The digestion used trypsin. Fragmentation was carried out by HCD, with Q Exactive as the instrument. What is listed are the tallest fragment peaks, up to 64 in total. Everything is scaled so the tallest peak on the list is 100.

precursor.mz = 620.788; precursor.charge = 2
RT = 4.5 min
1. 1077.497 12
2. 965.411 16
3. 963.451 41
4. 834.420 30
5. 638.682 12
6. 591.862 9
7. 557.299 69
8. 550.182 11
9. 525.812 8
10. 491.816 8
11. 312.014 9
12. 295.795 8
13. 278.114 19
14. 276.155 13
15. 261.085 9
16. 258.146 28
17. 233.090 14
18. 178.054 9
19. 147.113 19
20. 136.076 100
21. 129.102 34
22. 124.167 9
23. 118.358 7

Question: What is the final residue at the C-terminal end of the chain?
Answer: The residue is lysine (K).

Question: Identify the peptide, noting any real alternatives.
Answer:
* YNESEVKDEK, 99%

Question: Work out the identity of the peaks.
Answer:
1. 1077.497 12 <y9>
2. 965.411 16 <b8>
3. 963.451 41 <y8>
4. 834.420 30 <y7>
5. 638.682 12 <?>
6. 591.862 9 <?>
7. 557.299 69 <?>
8. 550.182 11 <?>
9. 525.812 8 <?>
10. 491.816 8 <?>
11. 312.014 9 <?>
12. 295.795 8 <?>
13. 278.114 19 <b2>
14. 276.155 13 <y2>
15. 261.085 9 <b2-NH3>
16. 258.146 28 <y2-H2O>
17. 233.090 14 <?>
18. 178.054 9 <?>
19. 147.113 19 <y1>
20. 136.076 100 <imm. Y>
21. 129.102 34 <y1-H2O>
22. 124.167 9 <?>
23. 118.358 7 <?>

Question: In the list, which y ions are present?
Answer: y1, y2, y7, y8 and y9.